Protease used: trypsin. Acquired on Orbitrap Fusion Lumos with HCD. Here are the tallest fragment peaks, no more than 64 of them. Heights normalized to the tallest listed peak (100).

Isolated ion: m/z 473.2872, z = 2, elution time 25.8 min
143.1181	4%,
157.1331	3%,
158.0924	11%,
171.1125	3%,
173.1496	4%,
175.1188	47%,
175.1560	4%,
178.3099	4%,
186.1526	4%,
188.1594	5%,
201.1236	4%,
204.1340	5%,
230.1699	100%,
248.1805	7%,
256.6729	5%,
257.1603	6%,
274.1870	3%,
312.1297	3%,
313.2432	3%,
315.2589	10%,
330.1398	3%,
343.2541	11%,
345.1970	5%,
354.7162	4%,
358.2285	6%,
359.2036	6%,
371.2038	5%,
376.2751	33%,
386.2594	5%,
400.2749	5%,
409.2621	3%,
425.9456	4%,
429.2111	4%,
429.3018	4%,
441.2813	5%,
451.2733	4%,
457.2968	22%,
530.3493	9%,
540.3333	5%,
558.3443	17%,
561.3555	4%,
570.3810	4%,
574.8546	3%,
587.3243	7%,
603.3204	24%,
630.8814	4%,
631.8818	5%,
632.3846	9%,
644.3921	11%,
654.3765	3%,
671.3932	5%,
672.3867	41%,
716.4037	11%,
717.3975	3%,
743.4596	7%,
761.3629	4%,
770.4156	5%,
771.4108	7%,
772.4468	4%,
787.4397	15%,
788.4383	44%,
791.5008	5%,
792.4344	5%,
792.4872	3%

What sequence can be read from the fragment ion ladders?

Precursor record: m/z 473.2872 | charge 2+ | neutral mass 944.560 Da.

Here is the y series, read from the C-terminus and starting from water plus a proton (19.018):
y1 175.1188: +156.1010 = R
y2 274.1870: +99.0682 = V
y(n) 603.3204: +329.1334 = a gap of unknown composition
The gap from the last y ion to the whole peptide (MH+) is 342.25, which corresponds to L/I with the terminal +229.16

The b-ion series, read from the N-terminus, with a start of 1.007 (one proton):
b1 343.2541: +342.2468 = L/I with the terminal +229.16
b2 400.2749: +57.0208 = G
b3 457.2968: +57.0219 = G
b4 558.3443: +101.0475 = T
b5 672.3867: +114.0424 = N
The whole peptide (MH+ - H2O) lies 255.17 above the last b ion, matching possibly R + V (order not shown)

The matched sequence, [TMT6plex]-IGGTNVR, has a theoretical mass of 944.561 Da. The ladders do not distinguish L from I.

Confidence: near certain
Assignments:
175.1188  y1
274.1870  y2
603.3204  y6
343.2541  b1
400.2749  b2
457.2968  b3
558.3443  b4
672.3867  b5
158.0924  y1-17
257.1603  y2-17
371.2038  y3-17
540.3333  b4-18
654.3765  b5-18
315.2589  a1
429.3018  a3
530.3493  a4
644.3921  a5
330.1398  internal GGTN
230.1699  cleaved tag